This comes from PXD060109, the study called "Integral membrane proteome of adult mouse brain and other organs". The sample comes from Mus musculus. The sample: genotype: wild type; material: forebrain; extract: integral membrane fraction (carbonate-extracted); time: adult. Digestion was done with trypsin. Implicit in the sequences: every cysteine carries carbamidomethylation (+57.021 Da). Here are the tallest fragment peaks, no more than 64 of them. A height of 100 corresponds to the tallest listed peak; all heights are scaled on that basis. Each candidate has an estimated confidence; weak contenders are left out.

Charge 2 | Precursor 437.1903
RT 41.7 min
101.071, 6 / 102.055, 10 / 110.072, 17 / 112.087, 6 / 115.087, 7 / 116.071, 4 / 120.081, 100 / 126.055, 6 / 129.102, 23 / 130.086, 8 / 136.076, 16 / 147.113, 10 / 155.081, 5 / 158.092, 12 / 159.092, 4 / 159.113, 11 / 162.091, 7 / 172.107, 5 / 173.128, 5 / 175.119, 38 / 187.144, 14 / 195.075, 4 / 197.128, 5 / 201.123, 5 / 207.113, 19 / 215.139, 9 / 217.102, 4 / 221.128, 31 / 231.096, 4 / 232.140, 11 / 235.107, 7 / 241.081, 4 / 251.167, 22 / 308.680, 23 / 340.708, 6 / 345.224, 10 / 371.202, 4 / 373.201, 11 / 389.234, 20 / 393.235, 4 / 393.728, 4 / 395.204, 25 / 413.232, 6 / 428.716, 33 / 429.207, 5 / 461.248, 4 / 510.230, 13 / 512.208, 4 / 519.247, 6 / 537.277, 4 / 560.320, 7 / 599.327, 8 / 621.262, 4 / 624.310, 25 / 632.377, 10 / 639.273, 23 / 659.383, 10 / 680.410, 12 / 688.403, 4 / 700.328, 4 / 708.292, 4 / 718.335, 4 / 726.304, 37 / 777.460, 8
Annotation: y1 +R = 175.12 | y3 +GY = 395.20 | y4 +D = 510.23 | y5 +E = 639.27 | y6 +S = 726.30 | b2 +FS = 235.11 | y1-NH3 = 158.09 | y5-H2O = 621.26 | y6-H2O = 708.29 | a2 = 207.11 | imm. E = 102.06 | imm. R-NH3 = 112.09 | imm. F = 120.08 | imm. Y = 136.08
Shortlist: {"FSEDGYR": 0.99}
Modifications: none; Elemental formula: C38H52N10O14; Matched intensity: 40%; Bonds covered: 5 of 6; Species: Mus musculus; Precursor neutral mass: 872.366 Da; Stretches of unproven order: G5-Y6